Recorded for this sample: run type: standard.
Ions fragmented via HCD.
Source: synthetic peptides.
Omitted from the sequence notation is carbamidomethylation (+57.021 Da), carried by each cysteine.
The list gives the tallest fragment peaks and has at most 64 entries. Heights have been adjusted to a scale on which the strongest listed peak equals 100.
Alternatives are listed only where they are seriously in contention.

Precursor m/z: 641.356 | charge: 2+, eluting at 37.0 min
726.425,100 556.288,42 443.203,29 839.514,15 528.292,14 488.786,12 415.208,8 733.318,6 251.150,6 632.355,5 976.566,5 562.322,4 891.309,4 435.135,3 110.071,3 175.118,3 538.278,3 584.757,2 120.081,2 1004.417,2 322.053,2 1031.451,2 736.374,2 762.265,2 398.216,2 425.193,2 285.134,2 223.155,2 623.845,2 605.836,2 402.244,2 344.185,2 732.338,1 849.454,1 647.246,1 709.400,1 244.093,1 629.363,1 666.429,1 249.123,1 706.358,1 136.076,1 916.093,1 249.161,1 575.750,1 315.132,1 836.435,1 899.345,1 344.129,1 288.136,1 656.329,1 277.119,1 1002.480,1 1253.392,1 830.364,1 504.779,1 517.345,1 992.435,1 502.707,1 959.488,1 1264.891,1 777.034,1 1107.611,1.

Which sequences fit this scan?
- ASFHIPQVQVR | 0.99

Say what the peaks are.
m/z 110.071: H immonium
m/z 120.081: F immonium
m/z 175.118: y1
m/z 223.155: HI-28 internal
m/z 251.150: HI internal
m/z 285.134: FH internal
m/z 288.136: b3-18
m/z 398.216: FHI internal
m/z 402.244: y3
m/z 415.208: a4
m/z 425.193: b4-18
m/z 443.203: b4
m/z 488.786: y8(2+)
m/z 528.292: a5
m/z 538.278: b5-18
m/z 556.288: b5
m/z 562.322: y9(2+)
m/z 605.836: y10(2+)
m/z 632.355: p-18(2+)
m/z 709.400: y6-17
m/z 726.425: y6
m/z 839.514: y7
m/z 976.566: y8

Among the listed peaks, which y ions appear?
y1, y3, y6, y7, y8, y9 and y10.

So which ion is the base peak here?
m/z 726.425 is assigned as y6, that is, the last 6 residues (PQVQVR), charge 1+.